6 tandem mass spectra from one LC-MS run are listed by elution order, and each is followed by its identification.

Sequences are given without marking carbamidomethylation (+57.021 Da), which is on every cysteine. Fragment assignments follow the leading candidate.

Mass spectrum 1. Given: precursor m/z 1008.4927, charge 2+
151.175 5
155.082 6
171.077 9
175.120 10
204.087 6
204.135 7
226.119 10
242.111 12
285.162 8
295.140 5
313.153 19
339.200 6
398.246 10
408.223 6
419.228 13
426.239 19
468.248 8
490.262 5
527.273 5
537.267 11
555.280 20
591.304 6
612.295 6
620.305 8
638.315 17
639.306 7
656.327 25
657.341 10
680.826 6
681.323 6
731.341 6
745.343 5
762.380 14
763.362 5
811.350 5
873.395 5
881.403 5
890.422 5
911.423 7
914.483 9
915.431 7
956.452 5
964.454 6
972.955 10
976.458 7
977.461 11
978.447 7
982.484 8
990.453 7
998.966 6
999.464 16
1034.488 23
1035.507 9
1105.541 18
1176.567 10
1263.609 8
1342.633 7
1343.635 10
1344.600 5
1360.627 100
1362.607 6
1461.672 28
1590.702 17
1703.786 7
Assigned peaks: 204.135 y(2); 419.228 y(4); 490.262 y(5); 591.304 y(6); 762.380 y(8); 890.422 y(9); 977.461 y(10); 1034.488 y(11); 1105.541 y(12); 1176.567 y(13); 1263.609 y(14); 1360.627 y(15); 680.826 y(15)^2; 1461.672 y(16); 731.341 y(16)^2; 1703.786 y(18); 242.111 b(3); 313.153 b(4); 426.239 b(5); 555.280 b(6); 656.327 b(7); 982.484 b(11); 745.343 y(8)-NH3; 873.395 y(9)-NH3; 1342.633 y(15)-H2O; 1343.635 y(15)-NH3; 956.452 y(21)-NH3^2; 295.140 b(4)-H2O; 408.223 b(5)-H2O; 537.267 b(6)-H2O; 638.315 b(7)-H2O; 999.464 precursor-H2O^2; 155.082 int(PG); 226.119 int(PGA); 339.200 int(PGAL); 468.248 int(PGALE); 681.323 y(15)^2 iso1
Match: SPGALETPSAAGSQGNTASQGK
Match confidence: 99%
Formula: C81H134N26O34; Calculated monoisotopic mass: 2014.9556 Da

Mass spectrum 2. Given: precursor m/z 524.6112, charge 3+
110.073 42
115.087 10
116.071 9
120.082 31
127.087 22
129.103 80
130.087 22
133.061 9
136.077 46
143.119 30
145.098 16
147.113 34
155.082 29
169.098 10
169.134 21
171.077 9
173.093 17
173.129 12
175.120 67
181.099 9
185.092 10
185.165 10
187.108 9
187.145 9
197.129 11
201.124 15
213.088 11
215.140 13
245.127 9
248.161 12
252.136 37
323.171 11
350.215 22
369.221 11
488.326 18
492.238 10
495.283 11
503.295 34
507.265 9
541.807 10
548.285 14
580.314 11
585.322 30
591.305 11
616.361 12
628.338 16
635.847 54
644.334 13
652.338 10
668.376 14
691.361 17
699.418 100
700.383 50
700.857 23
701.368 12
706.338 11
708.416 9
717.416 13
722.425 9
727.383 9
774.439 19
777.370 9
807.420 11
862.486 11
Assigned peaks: 175.120 y(1); 369.221 y(3); 541.807 y(9)^2; 585.322 y(10)^2; 635.847 y(11)^2; 173.093 b(2); 708.416 y(6)-NH3; 691.361 y(12)-H2O^2; 155.082 b(2)-H2O; 145.098 a(2)
Match: ATETSEVESLRPPR
Match confidence: 90%
Formula: C65H110N20O25; Calculated monoisotopic mass: 1570.7951 Da

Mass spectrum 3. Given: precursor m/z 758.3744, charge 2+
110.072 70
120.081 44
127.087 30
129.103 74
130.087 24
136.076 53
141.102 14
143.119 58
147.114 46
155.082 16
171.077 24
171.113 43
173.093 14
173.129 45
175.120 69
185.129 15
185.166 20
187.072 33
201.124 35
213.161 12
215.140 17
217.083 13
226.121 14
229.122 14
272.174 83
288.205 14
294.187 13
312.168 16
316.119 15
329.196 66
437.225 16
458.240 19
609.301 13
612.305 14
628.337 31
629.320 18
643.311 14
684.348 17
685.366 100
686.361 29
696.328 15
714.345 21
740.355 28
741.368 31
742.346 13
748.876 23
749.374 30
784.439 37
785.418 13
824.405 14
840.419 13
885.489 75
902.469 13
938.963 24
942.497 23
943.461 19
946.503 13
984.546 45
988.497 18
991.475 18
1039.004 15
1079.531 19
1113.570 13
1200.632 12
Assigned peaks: 175.120 y(1); 329.196 y(3); 458.240 y(4); 628.337 y(6); 685.366 y(7); 784.439 y(8); 885.489 y(9); 984.546 y(10); 1200.632 y(12); 187.072 b(2); 316.119 b(3); 312.168 y(3)-NH3; 749.374 precursor-H2O^2
Match: GEESEVTVGGLEPGR
Match confidence: 99%
Formula: C62H102N18O26; Calculated monoisotopic mass: 1514.7213 Da

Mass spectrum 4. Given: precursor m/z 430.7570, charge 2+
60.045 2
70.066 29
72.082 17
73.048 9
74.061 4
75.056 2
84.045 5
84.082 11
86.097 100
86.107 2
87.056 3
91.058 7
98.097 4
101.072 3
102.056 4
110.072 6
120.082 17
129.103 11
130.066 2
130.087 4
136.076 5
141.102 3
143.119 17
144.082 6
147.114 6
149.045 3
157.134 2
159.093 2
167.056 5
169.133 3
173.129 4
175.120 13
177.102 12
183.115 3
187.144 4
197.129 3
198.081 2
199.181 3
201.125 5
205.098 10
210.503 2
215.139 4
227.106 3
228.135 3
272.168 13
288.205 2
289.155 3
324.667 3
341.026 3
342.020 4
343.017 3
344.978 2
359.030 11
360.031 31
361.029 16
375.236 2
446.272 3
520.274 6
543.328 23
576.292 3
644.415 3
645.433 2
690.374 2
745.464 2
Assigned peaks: 175.120 y(1); 288.205 y(2); 375.236 y(3); 446.272 y(4); 543.328 y(5); 272.168 y(5)^2; 205.098 b(2); 177.102 a(2); 173.129 int(SL-CO); 183.115 int(SL-H2O); 201.125 int(SL); 60.045 imm. S; 70.066 imm. P; 86.097 imm. L/I; 120.082 imm. F
Match: GFLPASLR
Match confidence: 99%
Formula: C40H65N11O10; Calculated monoisotopic mass: 859.4916 Da

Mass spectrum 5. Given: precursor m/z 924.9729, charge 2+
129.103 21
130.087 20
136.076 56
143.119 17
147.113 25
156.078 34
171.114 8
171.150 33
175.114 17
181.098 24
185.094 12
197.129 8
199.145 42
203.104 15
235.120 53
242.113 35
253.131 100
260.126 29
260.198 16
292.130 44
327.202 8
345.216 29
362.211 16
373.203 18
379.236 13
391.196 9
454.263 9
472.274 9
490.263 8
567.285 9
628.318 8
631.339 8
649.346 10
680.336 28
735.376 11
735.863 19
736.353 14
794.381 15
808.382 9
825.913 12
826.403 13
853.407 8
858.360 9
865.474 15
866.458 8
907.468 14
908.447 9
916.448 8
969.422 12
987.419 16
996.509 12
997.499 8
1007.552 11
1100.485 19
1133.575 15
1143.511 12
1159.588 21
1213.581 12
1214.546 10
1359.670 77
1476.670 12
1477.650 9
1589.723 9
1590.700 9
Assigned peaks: 147.113 y(1); 260.198 y(2); 865.474 y(7); 996.509 y(8); 1133.575 y(9); 567.285 y(9)^2; 1359.670 y(11); 680.336 y(11)^2; 199.145 b(2); 362.211 b(3); 490.263 b(4); 853.407 b(7); 1476.670 b(12); 1589.723 b(13); 129.103 y(1)-H2O; 130.087 y(1)-NH3; 735.863 y(12)-NH3^2; 171.150 a(2); 916.448 precursor-NH3^2; 391.196 int(VYQ); 136.076 imm. Y
Match: VVYQPEHMSFEELLK
Match confidence: 99%
Formula: C85H129N19O25S; Calculated monoisotopic mass: 1847.9128 Da

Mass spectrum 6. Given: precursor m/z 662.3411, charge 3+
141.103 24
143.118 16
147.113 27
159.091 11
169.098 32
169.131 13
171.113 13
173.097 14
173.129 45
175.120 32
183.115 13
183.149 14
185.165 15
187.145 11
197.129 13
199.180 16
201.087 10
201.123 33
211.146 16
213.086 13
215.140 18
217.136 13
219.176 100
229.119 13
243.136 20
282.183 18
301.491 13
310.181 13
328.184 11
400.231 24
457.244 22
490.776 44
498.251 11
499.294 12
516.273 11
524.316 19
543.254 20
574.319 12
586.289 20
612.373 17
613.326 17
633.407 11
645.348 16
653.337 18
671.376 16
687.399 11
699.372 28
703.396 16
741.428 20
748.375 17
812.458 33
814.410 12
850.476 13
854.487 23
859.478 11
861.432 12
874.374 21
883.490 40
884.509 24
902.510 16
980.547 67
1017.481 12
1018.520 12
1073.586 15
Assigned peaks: 147.113 y(1); 310.181 y(2); 457.244 y(3); 586.289 y(4); 699.372 y(5); 812.458 y(6); 883.490 y(7); 980.547 y(8); 490.776 y(8)^2; 171.113 b(2); 143.118 a(2); 282.183 int(LPA); 671.376 int(PALLEF)
Match: IGDQEFDSLPALLEFYK
Match confidence: 99%
Formula: C93H137N19O29; Calculated monoisotopic mass: 1983.9830 Da

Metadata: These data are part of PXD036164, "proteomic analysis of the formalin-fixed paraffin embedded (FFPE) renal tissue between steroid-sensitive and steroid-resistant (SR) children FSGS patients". The sample originates from Homo sapiens. Recorded for this sample: material: kidney biopsy, formalin-fixed paraffin-embedded; clinical group: focal segmental glomerulosclerosis (children). Protease for the digest: trypsin. Mass spectrometer Q Exactive HF, fragmentation HCD.